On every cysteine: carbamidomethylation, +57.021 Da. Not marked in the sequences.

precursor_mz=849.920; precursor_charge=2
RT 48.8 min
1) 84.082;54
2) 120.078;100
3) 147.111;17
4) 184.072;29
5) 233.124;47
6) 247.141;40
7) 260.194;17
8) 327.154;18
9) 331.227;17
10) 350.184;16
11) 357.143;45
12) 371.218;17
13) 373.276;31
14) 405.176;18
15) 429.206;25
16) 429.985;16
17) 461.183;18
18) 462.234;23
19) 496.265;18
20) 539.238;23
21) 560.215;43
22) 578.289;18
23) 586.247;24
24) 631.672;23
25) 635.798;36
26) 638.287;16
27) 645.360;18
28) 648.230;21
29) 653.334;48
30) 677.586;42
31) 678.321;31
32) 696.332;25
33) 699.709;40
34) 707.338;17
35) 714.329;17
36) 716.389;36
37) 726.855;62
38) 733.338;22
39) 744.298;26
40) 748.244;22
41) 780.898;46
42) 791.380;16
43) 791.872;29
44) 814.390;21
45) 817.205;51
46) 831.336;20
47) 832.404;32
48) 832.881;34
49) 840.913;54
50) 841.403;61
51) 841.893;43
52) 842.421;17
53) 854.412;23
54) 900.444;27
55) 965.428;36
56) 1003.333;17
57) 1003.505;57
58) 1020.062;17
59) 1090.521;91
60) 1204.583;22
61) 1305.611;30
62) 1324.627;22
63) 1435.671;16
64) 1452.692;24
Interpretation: VFFTNSGTEANEAAIK (almost certain, 99%)
Modified residues: none | Chemical formula: C75H115N19O26 | Monoisotopic mass: 1697.8261 Da | Intensity explained: 44% | Bonds covered: 11 of 15 | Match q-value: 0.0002 | Stretches of unproven order: V1-F2, G7-T8, N11-A13
Peak assignments: Imm-K-17 84.082, Imm-F 120.078, y1 147.111, b2 247.141, y2 260.194, y3 331.227, y6 645.360, b6-18 678.321, b6 696.332, y7 716.389, y14^2 726.855, y15-18^2 791.380, y15-17^2 791.872, prec-18^2 840.913, prec-17^2 841.403, b8 854.412, b9-18 965.428, y10 1003.505, y11 1090.521, y12 1204.583, y13 1305.611, y14-17 1435.671, y14 1452.692

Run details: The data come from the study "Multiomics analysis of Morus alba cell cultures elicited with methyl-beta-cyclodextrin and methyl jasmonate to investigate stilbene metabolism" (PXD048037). Sample from Morus alba. Lyophilized cells washed, phenol protein extraction, methanol/ammonium acetate precipitation, trypsin digestion, C18 cleanup; Agilent 1290 UHPLC with AdvanceBio Peptide mapping column, 3-40% ACN gradient, 6550 iFunnel Q-TOF, Auto MS/MS top 20, label-free. Proteins were subjected to digestion with trypsin. The spectra come from 6550 iFunnel Q-TOF LC/MS, and fragmentation was by CID.